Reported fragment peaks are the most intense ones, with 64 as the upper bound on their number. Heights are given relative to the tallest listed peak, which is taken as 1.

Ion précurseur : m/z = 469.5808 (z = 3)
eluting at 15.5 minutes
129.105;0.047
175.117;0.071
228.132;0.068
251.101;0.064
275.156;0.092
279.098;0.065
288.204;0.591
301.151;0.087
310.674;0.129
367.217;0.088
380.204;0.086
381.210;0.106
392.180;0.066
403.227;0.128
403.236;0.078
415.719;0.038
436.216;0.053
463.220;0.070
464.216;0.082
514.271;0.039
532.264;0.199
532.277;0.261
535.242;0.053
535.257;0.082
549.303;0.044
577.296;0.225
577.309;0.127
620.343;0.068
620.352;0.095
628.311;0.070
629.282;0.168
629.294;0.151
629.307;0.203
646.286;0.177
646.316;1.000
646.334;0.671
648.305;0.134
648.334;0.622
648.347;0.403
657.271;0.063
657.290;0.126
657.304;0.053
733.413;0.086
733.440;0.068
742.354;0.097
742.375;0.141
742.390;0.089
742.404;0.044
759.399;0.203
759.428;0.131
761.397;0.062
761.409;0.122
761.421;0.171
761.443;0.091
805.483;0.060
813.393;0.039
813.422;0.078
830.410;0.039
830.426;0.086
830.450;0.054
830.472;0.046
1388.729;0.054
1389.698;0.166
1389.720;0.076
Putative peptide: GKDYIALNEDLR
Confidence: tentative, 50%
Also possible: GKDYLALNEDLR [tentative, 50%]
The sequence fits with Ile and with Leu.
Observed mass: 1405.721 Da
Labelled peaks (best match):
175.12,y1+
288.20,y2+
403.23,y3+
532.28,y4+
646.32,y5+
759.40,y6+
380.20,y6++
830.43,y7+
415.72,y7++
301.15,b3+
464.22,b4+
577.30,b5+
648.33,b6+
761.42,b7+
381.21,b7++
514.27,y4-H2O+
628.31,y5-H2O+
629.29,y5-NH3+
742.38,y6-NH3+
813.42,y7-NH3+
436.22,a4+
549.30,a5+
620.34,a6+
228.13,internal-LN
251.10,internal-DY-CO
279.10,internal-DY
392.18,internal-DYI
463.22,internal-DYIA

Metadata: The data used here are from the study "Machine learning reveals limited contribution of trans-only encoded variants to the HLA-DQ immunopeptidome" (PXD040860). The sample originates from Homo sapiens. Sample details: run type: fraction series; strain: IHW09023; material: HLA-homozygous B lymphoblastoid cells; medium: RPMI with 15% fetal bovine serum and sodium pyruvate; extract: HLA-DQ-bound peptides (SPVL3 antibody affinity eluate); fraction: RP-HPLC fraction 20. Note that the peptides were measured with no protease digestion. Which instrument? TripleTOF 5600.